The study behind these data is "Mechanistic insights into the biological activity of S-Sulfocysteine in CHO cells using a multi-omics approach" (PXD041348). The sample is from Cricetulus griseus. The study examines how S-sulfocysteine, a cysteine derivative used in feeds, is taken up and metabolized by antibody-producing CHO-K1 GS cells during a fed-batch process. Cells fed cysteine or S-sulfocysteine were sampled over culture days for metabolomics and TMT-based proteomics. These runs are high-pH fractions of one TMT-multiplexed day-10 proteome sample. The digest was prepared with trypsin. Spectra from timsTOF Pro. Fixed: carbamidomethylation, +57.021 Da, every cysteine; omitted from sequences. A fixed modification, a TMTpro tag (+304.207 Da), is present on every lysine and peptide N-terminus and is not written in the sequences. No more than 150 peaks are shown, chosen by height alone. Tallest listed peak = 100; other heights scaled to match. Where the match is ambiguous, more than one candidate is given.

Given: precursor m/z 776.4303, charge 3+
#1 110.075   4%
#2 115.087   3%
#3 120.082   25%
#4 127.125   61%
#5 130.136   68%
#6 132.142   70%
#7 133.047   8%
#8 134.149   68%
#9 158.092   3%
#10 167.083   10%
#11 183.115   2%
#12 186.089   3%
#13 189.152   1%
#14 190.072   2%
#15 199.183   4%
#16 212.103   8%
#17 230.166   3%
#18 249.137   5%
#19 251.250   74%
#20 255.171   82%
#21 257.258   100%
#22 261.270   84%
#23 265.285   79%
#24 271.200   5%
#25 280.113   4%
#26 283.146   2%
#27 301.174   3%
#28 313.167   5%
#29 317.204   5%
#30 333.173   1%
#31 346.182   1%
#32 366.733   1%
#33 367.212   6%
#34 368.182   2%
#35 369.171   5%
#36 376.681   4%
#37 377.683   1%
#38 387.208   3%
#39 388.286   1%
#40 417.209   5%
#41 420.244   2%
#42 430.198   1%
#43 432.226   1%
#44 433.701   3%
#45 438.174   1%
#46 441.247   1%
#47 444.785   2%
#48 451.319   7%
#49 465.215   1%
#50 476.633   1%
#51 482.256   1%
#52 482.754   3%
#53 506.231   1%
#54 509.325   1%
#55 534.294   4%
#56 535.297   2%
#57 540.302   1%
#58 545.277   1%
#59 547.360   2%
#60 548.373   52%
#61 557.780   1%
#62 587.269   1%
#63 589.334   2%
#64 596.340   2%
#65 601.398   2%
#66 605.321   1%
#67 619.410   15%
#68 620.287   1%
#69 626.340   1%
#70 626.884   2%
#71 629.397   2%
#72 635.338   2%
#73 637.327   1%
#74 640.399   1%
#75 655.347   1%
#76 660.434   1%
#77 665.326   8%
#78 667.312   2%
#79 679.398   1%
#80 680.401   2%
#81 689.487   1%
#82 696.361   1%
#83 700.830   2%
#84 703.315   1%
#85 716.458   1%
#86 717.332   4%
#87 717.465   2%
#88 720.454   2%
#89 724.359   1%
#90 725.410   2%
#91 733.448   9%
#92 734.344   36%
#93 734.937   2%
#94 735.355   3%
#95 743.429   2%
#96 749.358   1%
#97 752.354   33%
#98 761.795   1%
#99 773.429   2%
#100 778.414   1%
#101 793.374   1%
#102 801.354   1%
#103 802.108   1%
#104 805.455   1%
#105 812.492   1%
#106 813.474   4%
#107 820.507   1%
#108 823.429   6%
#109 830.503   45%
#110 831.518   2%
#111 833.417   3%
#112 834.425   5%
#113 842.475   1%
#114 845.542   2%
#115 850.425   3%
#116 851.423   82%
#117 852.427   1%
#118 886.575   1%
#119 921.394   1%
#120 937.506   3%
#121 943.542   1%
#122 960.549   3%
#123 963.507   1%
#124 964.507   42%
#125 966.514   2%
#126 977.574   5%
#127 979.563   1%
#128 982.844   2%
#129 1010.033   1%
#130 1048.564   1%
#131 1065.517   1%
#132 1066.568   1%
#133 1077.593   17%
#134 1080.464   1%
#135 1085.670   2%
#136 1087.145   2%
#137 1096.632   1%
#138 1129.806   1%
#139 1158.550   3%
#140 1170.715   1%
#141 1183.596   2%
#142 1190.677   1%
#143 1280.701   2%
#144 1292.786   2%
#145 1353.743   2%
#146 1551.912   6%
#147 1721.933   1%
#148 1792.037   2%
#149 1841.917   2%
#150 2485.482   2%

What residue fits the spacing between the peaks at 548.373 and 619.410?
The interval measures 71.037 and matches alanine (A), residue mass 71.037.

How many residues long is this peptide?
15 residues long.

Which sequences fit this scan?
DNMSVILICFPNAPK
Posterior probability: 99%

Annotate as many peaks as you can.
m/z 120.082: Imm-F
m/z 127.125: reporter ion
m/z 130.136: reporter ion
m/z 132.142: reporter ion
m/z 134.149: reporter ion
m/z 387.208: LIC internal
m/z 420.244: b1
m/z 451.319: y1
m/z 548.373: y2
m/z 601.398: y3-H2O
m/z 619.410: y3
m/z 637.327: a3
m/z 665.326: b3
m/z 724.359: a4
m/z 733.448: y4
m/z 734.344: b4-H2O
m/z 752.354: b4
m/z 813.474: y5-NH3
m/z 823.429: a5
m/z 830.503: y5
m/z 833.417: b5-H2O
m/z 851.423: b5
m/z 852.427: b5 isotope
m/z 960.549: y6-NH3
m/z 964.507: b6
m/z 977.574: y6
m/z 1077.593: b7
m/z 1190.677: b8

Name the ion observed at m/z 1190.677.
m/z 1190.677 corresponds to b8, i.e. the first 8 residues (DNMSVILI), charge 1+.

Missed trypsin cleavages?
Count: 0.

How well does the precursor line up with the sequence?
The calculated m/z equals 776.4298; accordingly, the error equals +0.7 ppm.

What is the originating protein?
Protein phosphatase 1A (Ppm1a, A0A9J7G243), residues 296 to 310; number of other genes with the same peptide: 1.